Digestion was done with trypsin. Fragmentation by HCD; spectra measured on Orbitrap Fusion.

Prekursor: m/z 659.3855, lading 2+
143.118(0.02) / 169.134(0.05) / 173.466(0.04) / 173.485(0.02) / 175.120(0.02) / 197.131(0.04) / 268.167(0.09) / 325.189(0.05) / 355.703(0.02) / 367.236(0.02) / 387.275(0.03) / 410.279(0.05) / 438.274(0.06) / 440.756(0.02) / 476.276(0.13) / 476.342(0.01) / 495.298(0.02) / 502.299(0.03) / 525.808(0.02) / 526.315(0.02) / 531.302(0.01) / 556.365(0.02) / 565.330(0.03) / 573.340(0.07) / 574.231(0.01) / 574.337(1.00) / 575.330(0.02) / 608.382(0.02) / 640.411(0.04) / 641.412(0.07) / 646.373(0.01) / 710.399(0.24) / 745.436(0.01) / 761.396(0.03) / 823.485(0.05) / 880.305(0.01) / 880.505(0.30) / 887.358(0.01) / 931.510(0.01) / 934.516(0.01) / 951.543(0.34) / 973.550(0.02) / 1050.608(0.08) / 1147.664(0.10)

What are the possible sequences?
GLPVAGIHADLVR
Confidence in the match: 99%

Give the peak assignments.
ion	m/z
y1	175.120
y3	387.275
y4	502.299
y5	573.340
y6	710.399
y6^2+	355.703
y7	823.485
y8	880.505
y8^2+	440.756
y9	951.543
y9^2+	476.276
y10	1050.608
y10^2+	525.808
y11	1147.664
y11^2+	574.337
b3	268.167
b4	367.236
b5	438.274
b6	495.298
b7	608.382
b8	745.436
b10	931.510
y9-NH3	934.516
y11-H2O^2+	565.330
a2	143.118
a5	410.279
int PV-CO	169.134
int PV	197.131
int PVAG	325.189
int PVAGIH	575.330
y10^2+ 13C	526.315

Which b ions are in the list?
b3, b4, b5, b6, b7, b8 and b10.

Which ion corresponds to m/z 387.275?
Identity of m/z 387.275: y3 - the last 3 residues (LVR), charge 1+.